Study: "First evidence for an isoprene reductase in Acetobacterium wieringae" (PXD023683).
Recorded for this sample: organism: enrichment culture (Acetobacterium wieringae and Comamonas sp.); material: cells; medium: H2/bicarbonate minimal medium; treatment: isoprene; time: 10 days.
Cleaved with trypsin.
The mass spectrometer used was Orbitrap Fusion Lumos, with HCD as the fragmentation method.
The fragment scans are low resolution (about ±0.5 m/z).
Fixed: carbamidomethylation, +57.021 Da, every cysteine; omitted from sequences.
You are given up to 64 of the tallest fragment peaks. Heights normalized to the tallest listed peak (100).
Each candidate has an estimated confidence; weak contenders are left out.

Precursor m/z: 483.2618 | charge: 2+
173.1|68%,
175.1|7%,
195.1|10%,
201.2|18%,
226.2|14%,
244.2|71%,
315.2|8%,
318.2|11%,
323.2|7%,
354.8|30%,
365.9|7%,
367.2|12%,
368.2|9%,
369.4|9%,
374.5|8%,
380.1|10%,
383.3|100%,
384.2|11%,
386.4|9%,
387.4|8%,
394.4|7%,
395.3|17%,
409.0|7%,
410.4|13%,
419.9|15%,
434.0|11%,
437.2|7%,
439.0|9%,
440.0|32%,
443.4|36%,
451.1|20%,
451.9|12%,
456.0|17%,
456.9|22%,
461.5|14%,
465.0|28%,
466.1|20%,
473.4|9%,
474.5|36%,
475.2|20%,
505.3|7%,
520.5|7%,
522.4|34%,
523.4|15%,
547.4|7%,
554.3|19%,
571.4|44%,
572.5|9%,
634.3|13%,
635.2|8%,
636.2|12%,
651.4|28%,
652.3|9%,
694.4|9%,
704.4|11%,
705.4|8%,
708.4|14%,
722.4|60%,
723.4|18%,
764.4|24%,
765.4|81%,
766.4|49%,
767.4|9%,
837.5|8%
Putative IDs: {"SLGHQGAAPK": "very strong"}
Modifications: none; Elemental formula: C41H68N14O13; Calculated mass: 964.5090 Da; Mass error: +0.0 ppm; Order not shown by the fragments: P9-K10
Fragment assignments:
244.2 → y2
315.2 → y3
386.4 → y4
443.4 → y5
571.4 → y6
708.4 → y7
354.8 → y7^2
765.4 → y8
383.3 → y8^2
440.0 → y9^2
201.2 → b2
395.3 → b4
651.4 → b7
722.4 → b8
226.2 → y2-H2O
554.3 → y6-NH3
505.3 → b5-H2O
634.3 → b7-NH3
704.4 → b8-H2O
173.1 → a2
694.4 → a8
474.5 → prec-H2O^2
572.5 → y6 isotope
652.3 → b7 isotope
723.4 → b8 isotope
766.4 → y8 isotope